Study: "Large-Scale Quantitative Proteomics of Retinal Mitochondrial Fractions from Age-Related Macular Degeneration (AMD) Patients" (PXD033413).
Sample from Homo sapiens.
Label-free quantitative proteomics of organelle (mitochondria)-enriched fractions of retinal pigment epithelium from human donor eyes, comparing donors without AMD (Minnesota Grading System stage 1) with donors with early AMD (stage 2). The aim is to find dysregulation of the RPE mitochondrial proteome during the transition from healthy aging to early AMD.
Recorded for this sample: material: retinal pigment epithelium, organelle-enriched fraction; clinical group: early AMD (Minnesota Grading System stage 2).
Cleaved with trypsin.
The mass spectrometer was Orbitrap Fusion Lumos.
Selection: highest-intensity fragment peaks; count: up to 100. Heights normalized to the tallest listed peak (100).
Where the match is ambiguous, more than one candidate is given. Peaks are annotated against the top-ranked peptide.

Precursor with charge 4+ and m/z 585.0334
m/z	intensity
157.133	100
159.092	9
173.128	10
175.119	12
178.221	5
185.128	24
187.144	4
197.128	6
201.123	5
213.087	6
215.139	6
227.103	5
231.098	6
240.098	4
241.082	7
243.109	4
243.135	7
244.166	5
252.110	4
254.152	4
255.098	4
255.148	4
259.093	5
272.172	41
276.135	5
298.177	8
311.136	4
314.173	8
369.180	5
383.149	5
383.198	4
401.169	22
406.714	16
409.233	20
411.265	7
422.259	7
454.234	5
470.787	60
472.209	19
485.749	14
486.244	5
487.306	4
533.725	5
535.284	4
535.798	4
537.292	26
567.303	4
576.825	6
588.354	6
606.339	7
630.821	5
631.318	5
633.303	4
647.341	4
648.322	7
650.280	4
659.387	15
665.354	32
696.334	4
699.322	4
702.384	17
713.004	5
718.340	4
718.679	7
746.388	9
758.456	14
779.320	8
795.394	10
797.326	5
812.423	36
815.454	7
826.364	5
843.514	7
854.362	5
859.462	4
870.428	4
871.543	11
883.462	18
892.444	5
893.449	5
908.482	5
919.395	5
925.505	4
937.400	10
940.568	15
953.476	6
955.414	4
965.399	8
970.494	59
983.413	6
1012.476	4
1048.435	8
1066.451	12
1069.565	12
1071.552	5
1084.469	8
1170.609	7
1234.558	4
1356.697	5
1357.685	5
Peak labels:
175.119  y1 +R
272.172  y2 +P
409.233  y3 +H
537.292  y4 +Q
665.354  y5 +Q
812.423  y6 +F
406.714  y6^2
883.462  y7 +A
970.494  y8 +S
485.749  y8^2
1069.565  y9 +V
535.284  y9^2
1170.609  y10 +T
1356.697  y11 +W
1012.476  y17^2
718.340  y18^3 +E
185.128  b2 +AI
314.173  b3 +E
255.148  y2-NH3
648.322  y5-NH3
795.394  y6-NH3
953.476  y8-NH3
696.334  b7-NH3
157.133  a2
173.128  internal TV-CO
201.123  internal TV
215.139  internal IE-CO
231.098  internal EE-CO
241.082  internal EE-H2O
243.135  internal IE
252.110  internal NH
259.093  internal EE
276.135  internal FQ
383.149  internal NHM
159.092  imm. W
718.679  y18^3 13C
Proposed peptide: AIEEGVNHMWTVSAFQQHPR 0.99
Mods: none | Molecular formula: C103H153N31O30S | Theoretical neutral mass: 2336.1120 Da | Explained intensity: 53% | Cleavages seen: 13 of 19 | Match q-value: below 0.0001 | Precursor neutral mass: 2336.104 Da | Residues whose order the peaks leave open: A1-I2, E4-M9
Likely interfering peptide: SPILVATAVAAR, charge 2, m/z 584.85; its peaks: b3 298.177, b4 411.265, y6 588.354, y7 659.387, y8 758.456, y9 871.543